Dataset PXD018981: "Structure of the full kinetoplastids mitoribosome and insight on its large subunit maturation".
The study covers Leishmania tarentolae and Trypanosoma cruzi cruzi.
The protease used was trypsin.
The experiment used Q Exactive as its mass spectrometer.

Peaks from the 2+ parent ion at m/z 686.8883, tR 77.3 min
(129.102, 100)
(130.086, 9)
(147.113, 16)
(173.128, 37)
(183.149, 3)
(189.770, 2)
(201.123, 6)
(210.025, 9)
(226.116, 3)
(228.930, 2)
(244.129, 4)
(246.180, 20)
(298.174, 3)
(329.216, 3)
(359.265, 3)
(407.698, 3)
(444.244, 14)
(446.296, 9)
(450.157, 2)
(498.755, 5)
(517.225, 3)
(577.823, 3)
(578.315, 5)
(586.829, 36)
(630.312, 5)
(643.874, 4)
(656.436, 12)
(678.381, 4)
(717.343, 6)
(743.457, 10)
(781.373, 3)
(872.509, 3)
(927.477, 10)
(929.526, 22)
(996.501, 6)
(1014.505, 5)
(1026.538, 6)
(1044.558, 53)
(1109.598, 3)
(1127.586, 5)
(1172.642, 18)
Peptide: LSIPKAEGTETVK
Assignment confidence: 0.85
Alternative assignments: LSPIKAEGTETVK [0.05]
The peaks leave doubt about the order of one residue pair.
Mods: none
Explained intensity: 57%
Bonds covered: 4 of 12
Precursor neutral mass: 1371.762 Da
Assignments (first sequence): 129.102 is y1-H2O, 130.086 is y1-NH3, 147.113 is y1, 173.128 is a2, 201.123 is b2, 246.180 is y2, 298.174 is int SIP, 329.216 is y3-H2O, 577.823 is y11-H2O 2+, 578.315 is y11-NH3 2+, 586.829 is y11 2+, 678.381 is parent-NH3 2+, 1026.538 is b10, 1127.586 is b11, 1172.642 is y11